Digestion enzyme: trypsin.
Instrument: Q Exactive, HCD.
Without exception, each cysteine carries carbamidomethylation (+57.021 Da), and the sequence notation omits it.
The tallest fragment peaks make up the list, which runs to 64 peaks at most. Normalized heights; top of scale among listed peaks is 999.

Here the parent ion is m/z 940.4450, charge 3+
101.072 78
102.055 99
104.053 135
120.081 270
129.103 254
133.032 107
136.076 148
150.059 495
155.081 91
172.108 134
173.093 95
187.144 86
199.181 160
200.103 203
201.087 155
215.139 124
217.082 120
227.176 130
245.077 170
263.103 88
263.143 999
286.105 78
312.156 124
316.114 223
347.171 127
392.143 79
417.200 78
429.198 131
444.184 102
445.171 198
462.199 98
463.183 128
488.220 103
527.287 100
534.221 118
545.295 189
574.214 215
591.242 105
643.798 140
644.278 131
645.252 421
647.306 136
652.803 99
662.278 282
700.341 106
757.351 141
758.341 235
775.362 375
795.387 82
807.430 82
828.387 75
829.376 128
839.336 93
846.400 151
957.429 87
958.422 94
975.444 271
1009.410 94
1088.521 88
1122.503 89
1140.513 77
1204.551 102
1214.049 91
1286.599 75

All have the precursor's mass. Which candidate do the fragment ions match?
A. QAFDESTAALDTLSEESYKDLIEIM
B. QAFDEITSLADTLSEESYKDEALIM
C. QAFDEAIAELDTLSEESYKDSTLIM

C. Matches (b and y ions) = 6 for A, 7 for B and 12 for C.

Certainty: 99%
Fragment matches:
| m/z | ion |
|---|---|
| 101.072 | a1 |
| 102.055 | imm E |
| 104.053 | imm M |
| 120.081 | imm F |
| 136.076 | imm Y |
| 150.059 | y1 |
| 172.108 | a2 |
| 173.093 | int(EA-CO) |
| 187.144 | int(TL-CO) |
| 199.181 | int(LI-CO) |
| 200.103 | b2 |
| 201.087 | int(EA) |
| 215.139 | int(TL) |
| 217.082 | int(DT) |
| 227.176 | int(LI) |
| 245.077 | int(DE) |
| 263.103 | int(FD) |
| 263.143 | y2 |
| 316.114 | int(DEA) |
| 347.171 | b3 |
| 392.143 | int(FDE) |
| 417.200 | int(DTLS) |
| 429.198 | int(DEAI) |
| 444.184 | b4-H2O |
| 445.171 | b4-NH3 |
| 462.199 | b4 |
| 463.183 | int(AFDE) |
| 574.214 | b5-NH3 |
| 591.242 | b5 |
| 645.252 | b6-NH3 |
| 662.278 | b6 |
| 757.351 | b7-H2O |
| 758.341 | b7-NH3 |
| 775.362 | b7 |
| 807.430 | y7 |
| 828.387 | b8-H2O |
| 829.376 | b8-NH3 |
| 846.400 | b8 |
| 957.429 | b9-H2O |
| 958.422 | b9-NH3 |
| 975.444 | b9 |
| 1088.521 | b10 |
| 1214.049 | b22-NH3^2+ |
| 1286.599 | b12-H2O |